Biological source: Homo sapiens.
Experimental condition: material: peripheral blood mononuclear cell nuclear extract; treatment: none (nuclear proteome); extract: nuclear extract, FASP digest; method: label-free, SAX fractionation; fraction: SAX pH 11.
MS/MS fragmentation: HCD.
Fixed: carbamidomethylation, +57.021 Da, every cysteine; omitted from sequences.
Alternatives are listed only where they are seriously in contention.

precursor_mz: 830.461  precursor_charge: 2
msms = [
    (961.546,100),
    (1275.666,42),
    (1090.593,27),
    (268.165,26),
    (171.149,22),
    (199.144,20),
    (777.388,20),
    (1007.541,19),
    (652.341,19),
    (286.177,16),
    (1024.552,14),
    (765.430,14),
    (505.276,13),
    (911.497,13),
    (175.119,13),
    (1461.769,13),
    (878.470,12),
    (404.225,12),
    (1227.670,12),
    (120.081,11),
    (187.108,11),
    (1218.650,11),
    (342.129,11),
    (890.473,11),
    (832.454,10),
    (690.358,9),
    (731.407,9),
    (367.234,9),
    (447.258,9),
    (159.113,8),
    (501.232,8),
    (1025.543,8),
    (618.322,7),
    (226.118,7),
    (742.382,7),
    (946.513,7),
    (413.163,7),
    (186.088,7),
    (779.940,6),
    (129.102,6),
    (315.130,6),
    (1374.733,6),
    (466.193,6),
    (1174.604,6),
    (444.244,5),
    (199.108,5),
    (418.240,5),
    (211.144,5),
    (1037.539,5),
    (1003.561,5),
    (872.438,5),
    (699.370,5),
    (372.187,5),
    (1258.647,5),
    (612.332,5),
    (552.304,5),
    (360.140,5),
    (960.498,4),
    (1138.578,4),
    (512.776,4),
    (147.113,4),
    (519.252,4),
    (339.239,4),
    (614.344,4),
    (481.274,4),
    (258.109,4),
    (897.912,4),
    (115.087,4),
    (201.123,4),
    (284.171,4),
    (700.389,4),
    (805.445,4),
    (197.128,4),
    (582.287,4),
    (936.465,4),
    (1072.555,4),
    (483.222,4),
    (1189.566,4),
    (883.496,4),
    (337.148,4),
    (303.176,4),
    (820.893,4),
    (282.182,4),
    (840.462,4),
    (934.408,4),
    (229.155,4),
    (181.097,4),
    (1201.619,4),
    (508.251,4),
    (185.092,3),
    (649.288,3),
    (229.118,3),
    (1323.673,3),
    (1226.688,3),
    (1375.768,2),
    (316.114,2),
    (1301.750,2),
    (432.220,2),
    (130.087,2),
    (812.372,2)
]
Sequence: VVSVGQEPVLFSGSVR
Confidence: 99%
Elemental formula: C74H122N20O23; Cleavages seen: 11 of 15; Protein match: Antigen peptide transporter 2 (TAP2, Q03519); Position in protein: 546-561; Neutral mass: 1658.907 Da; Order not fixed by the main ion series: P8-V9, G13-V15
What each peak is:
* 175.12 = y1
* 418.24 = y4
* 505.28 = y5
* 652.34 = y6
* 765.43 = y7
* 961.55 = y9
* 481.27 = y9²⁺
* 1090.59 = y10
* 1218.65 = y11
* 1275.67 = y12
* 1374.73 = y13
* 1461.77 = y14
* 199.14 = b2
* 286.18 = b3
* 699.37 = b7
* 1201.62 = y11-NH3
* 1258.65 = y12-NH3
* 268.17 = b3-H2O
* 367.23 = b4-H2O
* 878.47 = b9-NH3
* 171.15 = a2
* 159.11 = VS-CO internal
* 186.09 = GQ internal
* 187.11 = VS internal
* 197.13 = PV internal
* 258.11 = QE internal
* 315.13 = GQE internal
* 372.19 = SVGQ internal
* 447.26 = VLFS internal
* 120.08 = Imm-F